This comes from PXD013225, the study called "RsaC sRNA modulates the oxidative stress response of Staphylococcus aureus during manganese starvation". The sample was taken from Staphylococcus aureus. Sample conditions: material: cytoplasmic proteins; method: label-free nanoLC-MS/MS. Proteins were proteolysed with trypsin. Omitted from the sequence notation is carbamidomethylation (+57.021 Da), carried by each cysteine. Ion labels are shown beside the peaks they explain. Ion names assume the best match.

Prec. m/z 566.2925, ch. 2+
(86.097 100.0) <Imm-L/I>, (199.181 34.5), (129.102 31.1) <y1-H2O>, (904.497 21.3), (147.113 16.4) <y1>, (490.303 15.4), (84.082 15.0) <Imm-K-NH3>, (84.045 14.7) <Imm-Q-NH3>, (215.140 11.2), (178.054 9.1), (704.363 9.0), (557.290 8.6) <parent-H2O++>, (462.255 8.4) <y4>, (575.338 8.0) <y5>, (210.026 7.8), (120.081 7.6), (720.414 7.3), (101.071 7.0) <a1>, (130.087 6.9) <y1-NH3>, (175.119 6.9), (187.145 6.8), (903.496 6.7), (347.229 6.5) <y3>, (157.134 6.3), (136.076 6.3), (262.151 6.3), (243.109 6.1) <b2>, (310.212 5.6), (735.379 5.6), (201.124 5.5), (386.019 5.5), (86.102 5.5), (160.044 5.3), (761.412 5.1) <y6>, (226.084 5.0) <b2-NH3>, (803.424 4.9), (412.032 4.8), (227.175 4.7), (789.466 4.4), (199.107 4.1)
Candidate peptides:
- QNQWLDSLK, 99%
Formula: C50H78N14O16
Error: -1.4 ppm
Share of listed intensity explained: 52%
Bond coverage: 6 of 8
Source protein: Transcription-repair-coupling factor (mfd, Q99WA0)
Protein positions: 1144-1152
Neutral mass: 1130.570 Da